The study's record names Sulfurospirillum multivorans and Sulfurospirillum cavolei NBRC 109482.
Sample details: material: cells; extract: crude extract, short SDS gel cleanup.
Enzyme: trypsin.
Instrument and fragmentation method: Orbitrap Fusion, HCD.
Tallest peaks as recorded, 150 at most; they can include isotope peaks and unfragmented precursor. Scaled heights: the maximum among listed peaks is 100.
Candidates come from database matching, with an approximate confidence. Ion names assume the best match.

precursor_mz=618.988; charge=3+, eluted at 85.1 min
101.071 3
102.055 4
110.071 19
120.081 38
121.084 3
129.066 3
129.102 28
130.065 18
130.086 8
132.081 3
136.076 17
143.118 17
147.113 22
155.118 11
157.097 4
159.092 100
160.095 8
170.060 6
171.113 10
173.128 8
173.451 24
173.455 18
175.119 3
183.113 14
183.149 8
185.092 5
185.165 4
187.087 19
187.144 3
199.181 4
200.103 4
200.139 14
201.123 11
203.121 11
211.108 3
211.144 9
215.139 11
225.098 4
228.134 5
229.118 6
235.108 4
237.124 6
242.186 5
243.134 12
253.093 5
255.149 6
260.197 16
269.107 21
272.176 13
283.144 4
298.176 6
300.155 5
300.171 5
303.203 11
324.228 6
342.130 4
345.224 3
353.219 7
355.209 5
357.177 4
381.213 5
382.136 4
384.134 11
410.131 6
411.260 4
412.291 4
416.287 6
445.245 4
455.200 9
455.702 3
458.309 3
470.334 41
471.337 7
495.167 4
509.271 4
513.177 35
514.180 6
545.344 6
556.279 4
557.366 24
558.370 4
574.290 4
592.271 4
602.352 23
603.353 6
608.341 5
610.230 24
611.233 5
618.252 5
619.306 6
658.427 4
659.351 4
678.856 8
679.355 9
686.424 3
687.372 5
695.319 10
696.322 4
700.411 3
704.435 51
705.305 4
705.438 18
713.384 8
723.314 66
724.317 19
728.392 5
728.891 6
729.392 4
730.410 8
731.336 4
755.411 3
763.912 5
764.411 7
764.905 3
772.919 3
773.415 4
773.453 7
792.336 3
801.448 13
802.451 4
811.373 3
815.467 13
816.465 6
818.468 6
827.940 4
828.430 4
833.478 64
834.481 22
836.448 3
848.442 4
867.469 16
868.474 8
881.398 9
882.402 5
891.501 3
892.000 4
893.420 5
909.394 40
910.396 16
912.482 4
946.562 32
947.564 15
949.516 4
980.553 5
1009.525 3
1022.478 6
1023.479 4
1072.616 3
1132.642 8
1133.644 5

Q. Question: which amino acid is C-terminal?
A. Residue: lysine (K).

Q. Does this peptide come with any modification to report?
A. None to report.

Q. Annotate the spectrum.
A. 147.113 [y1 +K] | 260.197 [y2 +L] | 187.144 [y3++ +L] | 470.334 [y4 +P] | 557.366 [y5 +S] | 704.435 [y6 +F] | 833.478 [y7 +E] | 946.562 [y8 +L] | 1132.642 [y9 +W] | 269.107 [b2 +MH] | 384.134 [b3 +D] | 513.177 [b4 +E] | 610.230 [b5 +P] | 723.314 [b6 +I] | 909.394 [b7 +W] | 455.200 [b7++] | 1022.478 [b8 +L] | 129.102 [y1-H2O] | 130.086 [y1-NH3] | 242.186 [y2-H2O] | 686.424 [y6-H2O] | 815.467 [y7-H2O] | 495.167 [b4-H2O] | 705.305 [b6-H2O] | 695.319 [a6] | 881.398 [a7] | 157.097 [internal SP-CO] | 183.149 [internal PI-CO] | 185.092 [internal SP] | 211.144 [internal PI] | 215.139 [internal LE-CO] | 225.098 [internal HD-CO] | 235.108 [internal FS] | 243.134 [internal LE] | 253.093 [internal HD] | 272.176 [internal IW-CO] | 298.176 [internal SPL] | 300.171 [internal IW] | 324.228 [internal PLL] | 342.130 [internal DEP] | 382.136 [internal HDE] | 411.260 [internal SPLL] | 445.245 [internal FSPL] | 102.055 [Imm-E] | 110.071 [Imm-H] | 120.081 [Imm-F] | 159.092 [Imm-W] | 121.084 [Imm-F 13C] | 160.095 [Imm-W 13C] | 455.702 [b7++ 13C] | 471.337 [y4 13C] | 514.180 [b4 13C] | 558.370 [y5 13C] | 611.233 [b5 13C] | 696.322 [a6 13C] | 705.438 [y6 13C] | 724.317 [b6 13C] | 816.465 [y7-H2O 13C] | 834.481 [y7 13C] | 882.402 [a7 13C] | 910.396 [b7 13C] | 947.564 [y8 13C] | 1023.479 [b8 13C] | 1133.644 [y9 13C]

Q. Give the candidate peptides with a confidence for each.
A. MHDEPIWLEFSPLLK
Probability: 99%

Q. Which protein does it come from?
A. Ferrous iron transport protein B (feoB1, A0AA86AMM3, Sulfurospirillum multivorans), residues 218 to 232.

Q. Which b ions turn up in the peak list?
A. b2, b3, b4, b5, b6, b7 and b8.

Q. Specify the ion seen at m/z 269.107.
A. mz=269.107; ion=b2; description=the first 2 residues (MH), charge 1+

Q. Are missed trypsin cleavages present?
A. There are none.